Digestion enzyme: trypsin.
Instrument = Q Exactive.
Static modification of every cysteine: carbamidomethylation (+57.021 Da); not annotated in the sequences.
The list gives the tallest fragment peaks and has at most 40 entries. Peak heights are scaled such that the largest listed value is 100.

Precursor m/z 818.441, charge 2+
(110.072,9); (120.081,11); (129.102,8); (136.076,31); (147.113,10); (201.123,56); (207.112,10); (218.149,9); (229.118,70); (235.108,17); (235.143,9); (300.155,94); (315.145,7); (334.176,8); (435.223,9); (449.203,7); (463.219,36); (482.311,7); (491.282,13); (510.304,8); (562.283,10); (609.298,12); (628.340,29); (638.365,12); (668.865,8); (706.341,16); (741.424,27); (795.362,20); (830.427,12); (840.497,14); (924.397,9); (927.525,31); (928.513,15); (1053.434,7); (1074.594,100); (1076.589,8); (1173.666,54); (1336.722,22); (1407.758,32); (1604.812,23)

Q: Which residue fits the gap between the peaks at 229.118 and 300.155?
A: The gap is 71.037, which matches alanine (A), residue mass 71.037.

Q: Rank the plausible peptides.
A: DIAYVFSVIHSSVAK
Est. probability: 99%
Next best: none found

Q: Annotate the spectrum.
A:
ion	m/z
y1	147.113
y2	218.149
y5	491.282
y6	628.340
y7	741.424
y8	840.497
y9	927.525
y10	1074.594
y11	1173.666
y12	1336.722
y12++	668.865
y13	1407.758
b2	229.118
b3	300.155
b4	463.219
b5	562.283
y1-H2O	129.102
a2	201.123
a4	435.223
internal AY-CO	207.112
internal AY	235.108
internal AYV	334.176
H immonium	110.072
F immonium	120.081
Y immonium	136.076

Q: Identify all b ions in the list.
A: b2, b3, b4 and b5.